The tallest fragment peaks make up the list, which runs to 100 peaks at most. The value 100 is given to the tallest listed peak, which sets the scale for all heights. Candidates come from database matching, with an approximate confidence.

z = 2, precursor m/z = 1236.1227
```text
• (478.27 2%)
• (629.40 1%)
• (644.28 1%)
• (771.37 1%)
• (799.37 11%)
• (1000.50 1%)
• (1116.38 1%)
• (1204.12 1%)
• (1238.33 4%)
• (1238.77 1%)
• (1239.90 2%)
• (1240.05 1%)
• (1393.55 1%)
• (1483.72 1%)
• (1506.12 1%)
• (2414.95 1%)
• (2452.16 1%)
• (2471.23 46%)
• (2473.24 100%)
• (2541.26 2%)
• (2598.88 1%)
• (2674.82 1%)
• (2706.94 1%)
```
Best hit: AEHSFAGVPC[+57.0215]GIM[+15.9949]DQLIALLGQK - low, 60%
Fragment annotation: 2471.23 = parent, 799.37 = b_8, 1204.12 = parent-CH4SO++, 771.37 = a_8, 629.40 = y_6

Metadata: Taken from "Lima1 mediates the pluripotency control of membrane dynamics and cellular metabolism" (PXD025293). Organism(s): Mus musculus. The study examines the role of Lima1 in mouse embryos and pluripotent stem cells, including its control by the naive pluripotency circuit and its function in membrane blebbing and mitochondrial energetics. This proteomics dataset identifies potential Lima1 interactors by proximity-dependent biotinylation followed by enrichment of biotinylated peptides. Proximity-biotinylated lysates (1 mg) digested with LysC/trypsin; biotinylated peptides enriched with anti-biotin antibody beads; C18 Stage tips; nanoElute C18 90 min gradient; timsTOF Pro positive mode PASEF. Experimental condition: treatment: proximity-dependent biotinylation of Lima1 interactors; extract: anti-biotin antibody enrichment of biotinylated peptides. Proteolytic enzyme: trypsin. Data were collected on timsTOF Pro. These are deconvoluted peaks, so an ion of higher charge, the precursor included, can appear at its 1+ m/z.